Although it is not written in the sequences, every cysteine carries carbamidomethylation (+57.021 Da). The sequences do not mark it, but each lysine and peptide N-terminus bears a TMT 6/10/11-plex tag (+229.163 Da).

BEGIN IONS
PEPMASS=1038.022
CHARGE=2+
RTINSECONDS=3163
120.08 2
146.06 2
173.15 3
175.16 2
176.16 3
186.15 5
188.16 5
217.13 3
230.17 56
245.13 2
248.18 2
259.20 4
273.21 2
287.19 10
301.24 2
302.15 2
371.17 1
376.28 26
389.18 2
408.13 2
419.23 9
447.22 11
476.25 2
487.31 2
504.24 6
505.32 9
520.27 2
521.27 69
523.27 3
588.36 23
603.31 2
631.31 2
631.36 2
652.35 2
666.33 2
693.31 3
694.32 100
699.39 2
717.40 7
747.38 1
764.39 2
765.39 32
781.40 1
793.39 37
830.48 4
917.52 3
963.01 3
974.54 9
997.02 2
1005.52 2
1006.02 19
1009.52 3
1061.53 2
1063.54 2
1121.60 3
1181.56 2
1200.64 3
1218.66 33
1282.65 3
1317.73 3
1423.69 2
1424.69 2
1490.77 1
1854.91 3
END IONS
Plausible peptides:
- GCGW[+3.9949]VPFGSLEM[+15.9949]EK (0.90)
Mods: oxidation to kynurenine on W4 and oxidation on M12 | Theoretical neutral mass: 2074.0269 Da | Share of listed intensity explained: 77% | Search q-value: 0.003 | Source protein: Nebulin (Neb, A0A571BF58) | Location: 953-966 | Organism: Mus musculus | Measured neutral mass: 2074.029 Da
Peak assignments: {"120.08": "imm. F", "217.13": "internal-PF-CO", "230.17": "whole tag", "245.13": "internal-PF", "259.20": "a1", "287.19": "b1", "302.15": "internal-PFG", "376.28": "y1", "389.18": "internal-PFGS", "408.13": "internal-CGW[+3.9949]", "419.23": "a2", "447.22": "b2", "476.25": "a3", "487.31": "y2-H2O", "504.24": "b3", "505.32": "y2", "588.36": "y3-CH4SO", "631.31": "internal-PFGSLE", "652.35": "y3", "666.33": "a4", "694.32": "b4", "717.40": "y4-CH4SO", "765.39": "a5", "781.40": "y4", "793.39": "b5", "830.48": "y5-CH4SO", "917.52": "y6-CH4SO", "974.54": "y7-CH4SO", "1006.02": "precursor-CH4SO++", "1121.60": "y8-CH4SO", "1181.56": "b9", "1218.66": "y9-CH4SO", "1282.65": "y9", "1317.73": "y10-CH4SO", "1423.69": "b11", "1424.69": "b11 isotope"}

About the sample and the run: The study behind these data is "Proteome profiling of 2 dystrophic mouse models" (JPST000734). Source species: Mus musculus. Recorded for this sample: strain: C57BL/6 background; material: tibialis anterior muscle; health: mixed: healthy and Duchenne muscular dystrophy models; time: 16 weeks of age; multiplexed genotypes: wild type, mdx, mdx52 (3 mice each); fraction: IEF fraction 60. Cleavage enzyme: trypsin. Peptides were fragmented with HCD and the spectra were recorded on Q Exactive.